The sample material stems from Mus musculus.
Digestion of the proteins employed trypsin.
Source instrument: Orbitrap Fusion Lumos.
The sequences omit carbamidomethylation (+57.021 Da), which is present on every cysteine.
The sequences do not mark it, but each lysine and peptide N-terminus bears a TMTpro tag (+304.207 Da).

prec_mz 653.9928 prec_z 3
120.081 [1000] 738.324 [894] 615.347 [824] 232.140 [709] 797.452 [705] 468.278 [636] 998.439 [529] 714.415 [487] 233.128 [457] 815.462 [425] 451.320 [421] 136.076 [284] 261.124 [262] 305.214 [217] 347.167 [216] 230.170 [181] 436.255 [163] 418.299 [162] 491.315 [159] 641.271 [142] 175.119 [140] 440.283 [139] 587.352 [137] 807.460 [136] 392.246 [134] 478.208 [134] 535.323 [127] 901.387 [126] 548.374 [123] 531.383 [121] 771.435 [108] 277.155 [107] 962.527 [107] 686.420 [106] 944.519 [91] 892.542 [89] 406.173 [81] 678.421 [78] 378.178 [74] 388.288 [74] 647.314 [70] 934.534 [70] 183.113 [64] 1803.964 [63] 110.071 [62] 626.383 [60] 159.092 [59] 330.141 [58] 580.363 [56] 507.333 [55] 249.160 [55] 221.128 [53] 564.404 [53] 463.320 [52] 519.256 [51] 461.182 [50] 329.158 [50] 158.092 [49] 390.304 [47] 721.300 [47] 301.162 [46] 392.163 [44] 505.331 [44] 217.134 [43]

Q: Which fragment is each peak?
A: y(1) +R (175.119), y(2) +G (232.140), y(3) +N(deam) (347.167), y(4) +M (478.208), y(5) +Y (641.271), y(6) +P (738.324), y(7) +Y (901.387), y(8) +P (998.439), b(1) +Y (468.278), b(2) +F (615.347), b(3) +V (714.415), b(4) +T (815.462), b(5) +F (962.527), y(1)-NH3 (158.092), y(3)-H2O (329.158), y(3)-NH3 (330.141), y(4)-NH3 (461.182), y(6)-NH3 (721.300), b(4)-H2O (797.452), b(5)-H2O (944.519), a(1) (440.283), a(2) (587.352), a(3) (686.420), a(5) (934.534), PY-CO internal (233.128), PY internal (261.124), PYM internal (392.163), F immonium (120.081), Y immonium (136.076), intact tag (305.214)

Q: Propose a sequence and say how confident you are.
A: YFVTFPYPYMN(deam)GR
Confidence in the match: confident, 99%
Not ruled out: n/a

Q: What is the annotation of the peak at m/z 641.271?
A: m/z 641.271 is identified as y(5), representing the last 5 residues (YMNGR), charge 1+.

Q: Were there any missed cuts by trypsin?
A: Missed cleavages: none.